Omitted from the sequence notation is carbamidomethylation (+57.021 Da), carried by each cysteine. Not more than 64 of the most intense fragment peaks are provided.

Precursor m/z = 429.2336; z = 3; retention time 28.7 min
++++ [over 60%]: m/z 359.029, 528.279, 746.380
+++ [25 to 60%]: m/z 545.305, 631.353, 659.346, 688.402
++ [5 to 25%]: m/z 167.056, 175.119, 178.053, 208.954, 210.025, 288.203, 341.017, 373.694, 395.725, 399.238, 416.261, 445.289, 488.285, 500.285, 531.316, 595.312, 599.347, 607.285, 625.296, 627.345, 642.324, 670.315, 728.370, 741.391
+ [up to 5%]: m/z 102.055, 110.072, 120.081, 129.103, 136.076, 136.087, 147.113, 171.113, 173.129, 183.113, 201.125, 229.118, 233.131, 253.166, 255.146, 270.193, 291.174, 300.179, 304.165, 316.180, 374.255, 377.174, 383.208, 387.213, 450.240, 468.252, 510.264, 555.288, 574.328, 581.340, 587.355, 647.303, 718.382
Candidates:
1. LREEVNEQIR 99%
Mods: none
Elemental formula: C53H92N18O19
Precursor error: +0.3 ppm
Intensity explained: 37%
Cleavages seen: 8 of 9
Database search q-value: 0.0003
Order taken from the database: L1-R2
Annotated peaks:
| m/z | ion |
|---|---|
| 175.119 | y1 |
| 288.203 | y2 |
| 416.261 | y3 |
| 545.305 | y4 |
| 659.346 | y5 |
| 270.193 | b2 |
| 399.238 | b3 |
| 528.279 | b4 |
| 627.345 | b5 |
| 741.391 | b6 |
| 642.324 | y5-17 |
| 253.166 | b2-17 |
| 510.264 | b4-18 |
| 500.285 | a4 |
| 102.055 | immonium E |

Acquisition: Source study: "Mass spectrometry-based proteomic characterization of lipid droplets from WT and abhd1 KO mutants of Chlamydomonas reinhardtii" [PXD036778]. Sample origin: Chlamydomonas reinhardtii. Recorded for this sample: material: isolated lipid droplets; treatment: nitrogen starvation; genotype: wild type. Enzymatic digestion was performed using trypsin. Source instrument: Q Exactive HF.